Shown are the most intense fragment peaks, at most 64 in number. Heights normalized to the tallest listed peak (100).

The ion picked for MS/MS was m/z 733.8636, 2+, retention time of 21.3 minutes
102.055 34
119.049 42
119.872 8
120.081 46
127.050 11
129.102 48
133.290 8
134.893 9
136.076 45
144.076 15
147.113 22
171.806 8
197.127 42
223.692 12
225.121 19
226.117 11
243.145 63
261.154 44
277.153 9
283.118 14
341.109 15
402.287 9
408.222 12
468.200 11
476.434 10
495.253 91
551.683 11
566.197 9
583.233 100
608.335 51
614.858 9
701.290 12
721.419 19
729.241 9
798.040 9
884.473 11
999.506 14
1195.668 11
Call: [Gln->pyro-Glu]-QLENDYLLSFNK - 99%
Calculated mass: 1465.7089 Da
Precursor error: +2.5 ppm
Backbone bonds with an ion: 9 of 11
Protein match: Uncharacterized protein (DDB_G0288947, Q54I73)
Position in protein: 177-188
Neutral mass: 1465.713 Da
Order not fixed by the main ion series: Q1-L2, E3-N4
Fragment annotation:
imm(E): 102.06
imm(F): 120.08
y1-H2O: 129.10
imm(Y): 136.08
y1: 147.11
a2: 197.13
b2: 225.12
y2-H2O: 243.15
y2: 261.15
internal-YL: 277.15
y3: 408.22
b4: 468.20
y4: 495.25
b5: 583.23
y5: 608.34
y6: 721.42
y7: 884.47
y8: 999.51

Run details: Species in the dataset: Dictyostelium discoideum and Salmonella enterica subsp. enterica serovar Typhimurium str. 14028S. The study asks how the Salmonella Typhimurium effectors SopB and SifA remodel the Salmonella-containing vacuole in the amoeba Dictyostelium discoideum. Fractions enriched in the vacuoles were isolated from amoebae infected with wild-type, sopB or sifA bacteria and analysed by gel-fractionated shotgun proteomics. Recorded for this sample: fraction: gel slice 2. Proteolytic enzyme: trypsin. Which instrument and fragmentation? Q Exactive and HCD.